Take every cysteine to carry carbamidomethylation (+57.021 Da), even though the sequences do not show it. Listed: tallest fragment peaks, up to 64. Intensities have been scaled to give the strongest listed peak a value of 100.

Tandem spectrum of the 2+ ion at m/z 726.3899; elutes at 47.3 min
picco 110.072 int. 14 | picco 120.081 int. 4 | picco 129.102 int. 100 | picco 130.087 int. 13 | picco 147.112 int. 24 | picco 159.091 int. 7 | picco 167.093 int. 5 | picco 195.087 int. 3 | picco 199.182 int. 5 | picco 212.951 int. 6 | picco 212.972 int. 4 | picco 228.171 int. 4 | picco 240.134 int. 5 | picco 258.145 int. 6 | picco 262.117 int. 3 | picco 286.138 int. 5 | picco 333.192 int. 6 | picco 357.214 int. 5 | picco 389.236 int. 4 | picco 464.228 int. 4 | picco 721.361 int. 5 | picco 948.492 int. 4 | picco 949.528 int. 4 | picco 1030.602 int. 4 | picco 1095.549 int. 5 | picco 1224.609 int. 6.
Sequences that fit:
1. VKEFNLKEMWK, 99%
Modifications: none | Chemical formula: C68H106N16O17S | Precursor mass error: +0.7 ppm | Cleavages seen: 7 of 10 | Measured neutral mass: 1450.765 Da
Fragment matches: immonium F (120.081) | y1-H2O (129.102) | y1-NH3 (130.087) | y1 (147.112) | immonium W (159.091) | b2 (228.171) | y2 (333.192) | b3 (357.214) | y3 (464.228) | y5 (721.361) | y7 (948.492) | y8 (1095.549) | y9 (1224.609)

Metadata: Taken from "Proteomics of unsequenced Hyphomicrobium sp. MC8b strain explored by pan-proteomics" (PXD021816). The origin of the sample is Hyphomicrobium sp. MC8b. Protease: trypsin. Instrument: Q Exactive HF.